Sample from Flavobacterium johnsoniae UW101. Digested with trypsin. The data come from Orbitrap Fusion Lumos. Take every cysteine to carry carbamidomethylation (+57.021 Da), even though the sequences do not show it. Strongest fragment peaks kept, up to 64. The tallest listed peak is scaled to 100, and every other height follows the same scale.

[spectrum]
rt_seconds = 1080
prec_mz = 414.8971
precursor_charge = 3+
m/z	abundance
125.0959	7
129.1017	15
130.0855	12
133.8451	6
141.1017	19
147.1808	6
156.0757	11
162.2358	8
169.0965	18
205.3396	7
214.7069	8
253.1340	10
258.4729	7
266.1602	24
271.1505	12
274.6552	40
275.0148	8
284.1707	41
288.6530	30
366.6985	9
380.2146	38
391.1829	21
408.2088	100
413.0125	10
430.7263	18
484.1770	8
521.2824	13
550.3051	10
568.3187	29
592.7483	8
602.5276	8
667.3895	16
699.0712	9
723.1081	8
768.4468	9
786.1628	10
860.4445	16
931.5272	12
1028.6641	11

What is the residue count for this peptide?
12 amino acid residues.

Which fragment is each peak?
284.1707 [y(2) +HK]; 568.3187 [y(6)]; 667.3895 [y(7) +V]; 271.1505 [b(2) +RN]; 408.2088 [b(3) +H]; 253.1340 [b(4)^2+ +P]; 288.6530 [b(5)^2+ +A]; 366.6985 [b(7)^2+ +VG]; 860.4445 [b(9) +AG]; 430.7263 [b(9)^2+]; 129.1017 [y(1)-H2O]; 130.0855 [y(1)-NH3]; 266.1602 [y(2)-H2O]; 391.1829 [b(3)-NH3]; 380.2146 [a(3)]; 141.1017 [internal-PA-CO]; 169.0965 [internal-PA]

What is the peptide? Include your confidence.
1. RNHPAVGAGVHK, probability 99%

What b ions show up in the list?
b2, b3, b4, b5, b7 and b9.